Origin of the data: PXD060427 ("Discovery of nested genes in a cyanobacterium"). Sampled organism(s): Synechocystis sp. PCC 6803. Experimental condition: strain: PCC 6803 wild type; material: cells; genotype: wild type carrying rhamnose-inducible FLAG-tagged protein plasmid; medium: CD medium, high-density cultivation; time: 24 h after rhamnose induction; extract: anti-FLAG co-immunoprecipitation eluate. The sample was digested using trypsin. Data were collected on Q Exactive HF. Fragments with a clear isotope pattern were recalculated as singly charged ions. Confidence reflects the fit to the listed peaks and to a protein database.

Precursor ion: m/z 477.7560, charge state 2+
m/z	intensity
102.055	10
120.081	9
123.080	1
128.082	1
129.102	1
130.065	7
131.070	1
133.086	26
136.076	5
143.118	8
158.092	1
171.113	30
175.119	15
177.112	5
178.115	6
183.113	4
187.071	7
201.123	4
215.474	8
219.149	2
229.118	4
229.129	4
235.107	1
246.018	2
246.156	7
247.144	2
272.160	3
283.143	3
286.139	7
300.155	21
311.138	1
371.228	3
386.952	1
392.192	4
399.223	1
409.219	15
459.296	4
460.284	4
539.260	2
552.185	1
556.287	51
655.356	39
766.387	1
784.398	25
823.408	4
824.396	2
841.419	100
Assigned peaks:
mz,ion
102.055,immonium E
120.081,immonium F
136.076,immonium Y
143.118,a2
158.092,y1-NH3
171.113,b2
175.119,y1
187.071,internal-GE
201.123,internal-EV-CO
219.149,internal-VF-CO
229.118,internal-EV
229.129,y2-NH3
235.107,internal-YA
246.156,y2
247.144,internal-VF
272.160,a3
283.143,internal-FY-CO
286.139,internal-GEV
300.155,b3
311.138,internal-FY
371.228,a4
392.192,y3-NH3
399.223,b4
409.219,y3
539.260,y4-NH3
556.287,y4
655.356,y5
766.387,y6-H2O
784.398,y6
823.408,y7-H2O
824.396,y7-NH3
841.419,y7
Candidates:
  IGEVFYAR, 99%
Intensity explained: 84% | Backbone bonds with an ion: 7 of 7 | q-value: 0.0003 | From protein: Biliverdin reductase (bvdR, P72782) | Protein positions: 147-154 | Organism: Synechocystis sp. | Measured neutral mass: 953.497 Da